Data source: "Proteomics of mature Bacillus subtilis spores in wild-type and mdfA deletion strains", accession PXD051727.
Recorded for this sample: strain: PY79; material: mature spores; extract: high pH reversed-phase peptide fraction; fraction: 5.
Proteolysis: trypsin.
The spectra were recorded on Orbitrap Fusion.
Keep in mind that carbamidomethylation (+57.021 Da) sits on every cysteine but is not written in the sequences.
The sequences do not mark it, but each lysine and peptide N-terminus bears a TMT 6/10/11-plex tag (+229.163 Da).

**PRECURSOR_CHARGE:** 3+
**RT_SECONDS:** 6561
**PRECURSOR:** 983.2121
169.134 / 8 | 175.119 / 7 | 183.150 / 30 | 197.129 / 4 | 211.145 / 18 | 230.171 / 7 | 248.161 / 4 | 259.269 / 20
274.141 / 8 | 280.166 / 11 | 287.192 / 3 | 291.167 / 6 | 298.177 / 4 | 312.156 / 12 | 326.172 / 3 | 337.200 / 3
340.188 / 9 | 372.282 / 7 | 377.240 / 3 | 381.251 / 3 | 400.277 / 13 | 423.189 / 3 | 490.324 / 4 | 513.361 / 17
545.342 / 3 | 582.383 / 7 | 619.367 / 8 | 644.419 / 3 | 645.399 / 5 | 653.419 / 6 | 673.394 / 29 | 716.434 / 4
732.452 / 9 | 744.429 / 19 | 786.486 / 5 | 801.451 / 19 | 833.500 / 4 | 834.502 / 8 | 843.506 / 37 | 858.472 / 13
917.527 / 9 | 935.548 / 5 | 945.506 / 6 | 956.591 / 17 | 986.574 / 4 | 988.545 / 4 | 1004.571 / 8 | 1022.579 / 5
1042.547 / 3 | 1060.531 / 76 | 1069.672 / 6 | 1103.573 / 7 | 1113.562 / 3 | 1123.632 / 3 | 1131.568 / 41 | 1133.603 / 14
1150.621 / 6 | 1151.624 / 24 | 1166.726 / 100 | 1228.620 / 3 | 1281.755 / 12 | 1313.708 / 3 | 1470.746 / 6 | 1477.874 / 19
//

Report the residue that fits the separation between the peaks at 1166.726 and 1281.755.
For a gap of 115.029, the match is aspartate (D), with residue mass 115.027.

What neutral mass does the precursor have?
2946.614 Da; that is (m/z − 1.00728) times 3.

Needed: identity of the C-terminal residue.
Arginine, R.

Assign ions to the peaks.
175.119 y(1) +R
545.342 y(5)
337.200 y(6)(2+) +Q
786.486 y(7) +I
843.506 y(8) +G
956.591 y(9) +L
1069.672 y(10) +L
1166.726 y(11) +P
1281.755 y(12) +D
1477.874 y(14) +PV
287.192 b(1) +G
400.277 b(2) +I
513.361 b(3) +L
673.394 b(4) +C
744.429 b(5) +A
801.451 b(6) +G
858.472 b(7) +G
945.506 b(8) +S
1060.531 b(9) +D
1131.568 b(10) +A
1228.620 b(11) +P
1470.746 b(13) +IE
935.548 y(18)-H2O(2+)
1113.562 b(10)-H2O
372.282 a(2)
645.399 a(4)
716.434 a(5)
1103.573 a(10)
169.134 internal-PV-CO
183.150 internal-PI-CO
197.129 internal-PV
211.145 internal-PI
312.156 internal-PVD
326.172 internal-EPV
340.188 internal-PIE
381.251 internal-PLLG
230.171 tag ion

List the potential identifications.
GILCAGGSDAPIEPVDPLLGIQSAVLR
Probability correct: 99%

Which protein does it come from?
Putative amidohydrolase YtcJ (ytcJ, O34355), residues 418 to 444.